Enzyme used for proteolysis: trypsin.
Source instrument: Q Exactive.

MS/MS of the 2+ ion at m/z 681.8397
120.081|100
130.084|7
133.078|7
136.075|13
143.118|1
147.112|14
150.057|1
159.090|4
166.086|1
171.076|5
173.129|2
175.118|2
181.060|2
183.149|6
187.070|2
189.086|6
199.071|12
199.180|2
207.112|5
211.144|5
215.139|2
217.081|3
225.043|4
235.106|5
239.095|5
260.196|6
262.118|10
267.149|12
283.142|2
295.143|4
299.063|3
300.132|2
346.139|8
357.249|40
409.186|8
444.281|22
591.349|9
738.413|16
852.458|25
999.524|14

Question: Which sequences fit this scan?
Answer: ESFFNFFSPLK
Assignment confidence: high, 99%
Alternative assignments: none

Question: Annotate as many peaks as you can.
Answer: 147.112: y1; 260.196: y2; 357.249: y3; 444.281: y4; 591.349: y5; 738.413: y6; 852.458: y7; 999.524: y8; 217.081: b2; 130.084: y1-NH3; 199.071: b2-H2O; 346.139: b3-H2O; 189.086: a2; 183.149: internal PL-CO; 207.112: internal SF-CO; 211.144: internal PL; 235.106: internal SF; 262.118: internal FN; 267.149: internal FF-CO; 295.143: internal FF; 409.186: internal FFN; 120.081: imm F

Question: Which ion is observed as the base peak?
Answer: The peak at m/z 120.081 is the ion imm F, which here means the immonium ion of phenylalanine.

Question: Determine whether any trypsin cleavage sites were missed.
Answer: None were missed.

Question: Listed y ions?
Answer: y1, y2, y3, y4, y5, y6, y7 and y8.

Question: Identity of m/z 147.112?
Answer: The peak at m/z 147.112 is the ion y1, which here means the last residue (K), charge 1+.